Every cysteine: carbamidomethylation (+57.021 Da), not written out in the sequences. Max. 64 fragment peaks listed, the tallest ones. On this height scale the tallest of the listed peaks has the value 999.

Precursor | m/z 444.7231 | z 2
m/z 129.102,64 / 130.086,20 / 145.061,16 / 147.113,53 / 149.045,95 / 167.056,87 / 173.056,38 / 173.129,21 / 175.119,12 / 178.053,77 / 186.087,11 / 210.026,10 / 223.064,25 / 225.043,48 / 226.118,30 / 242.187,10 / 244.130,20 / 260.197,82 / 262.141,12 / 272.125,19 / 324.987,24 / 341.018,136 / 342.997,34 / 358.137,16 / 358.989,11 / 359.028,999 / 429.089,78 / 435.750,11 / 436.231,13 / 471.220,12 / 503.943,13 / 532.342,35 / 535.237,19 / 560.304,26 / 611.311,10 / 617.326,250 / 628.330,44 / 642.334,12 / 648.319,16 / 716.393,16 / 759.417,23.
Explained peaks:
147.113,y1
260.197,y2
560.304,y5
617.326,y6
716.393,y7
173.056,b2
272.125,b3
129.102,y1-18
130.086,y1-17
242.187,y2-18
145.061,a2
244.130,a3
358.137,int. GDGQ
Possible identities:
- DGVGDGQLK [very high, 99%]
Mods: none | Formula: C36H61N11O15 | Monoisotopic mass: 887.4349 Da | Precursor mass error: -3.6 ppm | Explained intensity: 25% | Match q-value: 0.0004 | Residues the ladder does not order: D1-G2, D5-Q7

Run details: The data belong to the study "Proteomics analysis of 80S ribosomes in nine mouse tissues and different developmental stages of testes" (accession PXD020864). The sample originates from Mus musculus. Experimental condition: material: testis; time: 4 weeks postnatal; extract: 80S ribosome (monosome) proteins. The peptides come from proteins digested with trypsin. Instrument: Orbitrap Fusion Lumos (fragmentation by HCD).